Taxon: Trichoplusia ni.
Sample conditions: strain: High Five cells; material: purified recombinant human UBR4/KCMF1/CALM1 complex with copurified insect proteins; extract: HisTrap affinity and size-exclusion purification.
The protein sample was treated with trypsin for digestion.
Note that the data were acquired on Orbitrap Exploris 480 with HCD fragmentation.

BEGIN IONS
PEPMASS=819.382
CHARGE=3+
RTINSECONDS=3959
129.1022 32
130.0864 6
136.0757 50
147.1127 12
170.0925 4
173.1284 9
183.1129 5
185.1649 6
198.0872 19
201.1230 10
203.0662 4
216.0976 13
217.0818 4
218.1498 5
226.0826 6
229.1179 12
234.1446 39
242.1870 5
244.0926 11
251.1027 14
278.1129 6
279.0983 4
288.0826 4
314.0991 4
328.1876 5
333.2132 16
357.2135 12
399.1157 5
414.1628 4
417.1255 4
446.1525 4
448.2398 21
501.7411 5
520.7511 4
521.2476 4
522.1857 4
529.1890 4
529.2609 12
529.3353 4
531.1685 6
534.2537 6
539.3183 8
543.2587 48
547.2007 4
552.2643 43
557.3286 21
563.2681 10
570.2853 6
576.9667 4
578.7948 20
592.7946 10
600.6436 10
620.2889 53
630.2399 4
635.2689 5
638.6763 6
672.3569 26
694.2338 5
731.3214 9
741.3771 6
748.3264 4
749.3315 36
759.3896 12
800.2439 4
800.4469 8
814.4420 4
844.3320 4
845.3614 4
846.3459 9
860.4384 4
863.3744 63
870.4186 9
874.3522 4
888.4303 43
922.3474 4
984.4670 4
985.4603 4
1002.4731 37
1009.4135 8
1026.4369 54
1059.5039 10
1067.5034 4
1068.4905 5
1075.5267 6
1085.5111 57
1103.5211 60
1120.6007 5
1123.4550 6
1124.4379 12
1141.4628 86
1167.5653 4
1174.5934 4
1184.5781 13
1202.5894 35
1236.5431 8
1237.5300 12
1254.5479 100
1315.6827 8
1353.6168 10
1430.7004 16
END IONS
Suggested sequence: KLDSIDSENTVLDYNEGDDVSK (99%)
Modifications: none | Molecular formula: C102H162N26O44 | Calculated mass: 2455.1238 Da | Backbone bonds with an ion: 19 of 21 | Taxon: Trichoplusia ni | Observed mass: 2455.124 Da | Order taken from the database: K1-L2, S4-I5
Peaks accounted for: 129.1022 = y1-18, 130.0864 = y1-17, 136.0757 = immonium Y, 147.1127 = y1, 173.1284 = internal-SI-28, 183.1129 = internal-SI-18, 198.0872 = internal-NT-18, 201.1230 = internal-SI, 203.0662 = internal-DS, 216.0976 = internal-NT, 217.0818 = internal-SE, 226.0826 = internal-EN-18, 229.1179 = internal-LD, 234.1446 = y2, 242.1870 = b2, 244.0926 = internal-EN, 251.1027 = internal-DY-28, 278.1129 = internal-YN, 279.0983 = internal-DY, 288.0826 = internal-GDD, 328.1876 = internal-VLD, 333.2132 = y3, 357.2135 = b3, 417.1255 = internal-EGDD, 446.1525 = internal-DSEN, 448.2398 = y4, 501.7411 = b9^2+, 522.1857 = internal-DYNE, 529.3353 = a5, 539.3183 = b5-18, 543.2587 = b10-18^2+, 552.2643 = b10^2+, 557.3286 = b5, 563.2681 = y5, 592.7946 = b11-18^2+, 620.2889 = y6, 672.3569 = b6, 731.3214 = y7-18, 741.3771 = b7-18, 749.3315 = y7, 759.3896 = b7, 845.3614 = y8-18, 846.3459 = y8-17, 860.4384 = a8, 863.3744 = y8, 870.4186 = b8-18, 888.4303 = b8, 984.4670 = b9-18, 1002.4731 = b9, 1009.4135 = y9-17, 1026.4369 = y9, 1075.5267 = a10, 1085.5111 = b10-18, 1103.5211 = b10, 1123.4550 = y10-18, 1124.4379 = y10-17, 1141.4628 = y10, 1174.5934 = a11, 1184.5781 = b11-18, 1202.5894 = b11, 1236.5431 = y11-18, 1237.5300 = y11-17, 1254.5479 = y11, 1315.6827 = b12, 1353.6168 = y12, 1430.7004 = b13